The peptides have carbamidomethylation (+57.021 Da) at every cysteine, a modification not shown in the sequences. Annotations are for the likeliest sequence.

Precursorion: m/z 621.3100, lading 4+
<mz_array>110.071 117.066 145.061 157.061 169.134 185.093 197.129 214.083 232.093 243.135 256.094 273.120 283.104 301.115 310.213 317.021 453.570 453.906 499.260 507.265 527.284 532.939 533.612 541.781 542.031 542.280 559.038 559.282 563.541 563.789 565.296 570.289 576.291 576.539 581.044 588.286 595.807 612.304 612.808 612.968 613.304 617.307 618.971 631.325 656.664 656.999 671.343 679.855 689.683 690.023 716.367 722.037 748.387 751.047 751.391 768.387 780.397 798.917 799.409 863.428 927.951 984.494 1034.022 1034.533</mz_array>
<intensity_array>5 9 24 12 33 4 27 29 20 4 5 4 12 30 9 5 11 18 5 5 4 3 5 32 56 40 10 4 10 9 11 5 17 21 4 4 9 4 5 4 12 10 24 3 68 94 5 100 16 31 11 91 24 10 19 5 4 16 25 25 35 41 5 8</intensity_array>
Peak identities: 679.855 (y13^2+), 656.999 (y18^3+ 13C), 722.037 (y20^3+), 656.664 (y18^3+), 984.494 (y18^2+), 927.951 (y17^2+), 169.134 (internal PV-28), 690.023 (y19^3+ 13C), 301.115 (b4-18), 214.083 (b3-18), 197.129 (internal PV), 863.428 (y16^2+), 748.387 (y14^2+), 618.971 (y17^3+), 145.061 (b2), 232.093 (b3), 689.683 (y19^3+), 798.917 (y15^2+), 453.570 (y13^3+), 751.047 (y21^3+), 563.541 (y21^4+), 310.213 (internal PVL), 117.066 (a2), 595.807 (y11^2+), 563.789 (y21^4+ 13C), 1034.533 (y19^2+ 13C), 110.071 (Imm-H), 1034.022 (y19^2+), 671.343 (y13-17^2+), 499.260 (y14^3+), 527.284 (y10^2+), 780.397 (y8-17), 243.135 (internal LE), 185.093 (internal SP), 631.325 (y12^2+), 532.939 (y15^3+)
Top candidate: SGSSPVLEETHPAHQQGASRPGPR 99%
Share of listed intensity explained: 70% | Bond coverage: 13 of 23 | Order taken from the database: S1-G2, Q15-R24

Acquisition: The sample was prepared from Homo sapiens. How were the ions fragmented? By HCD.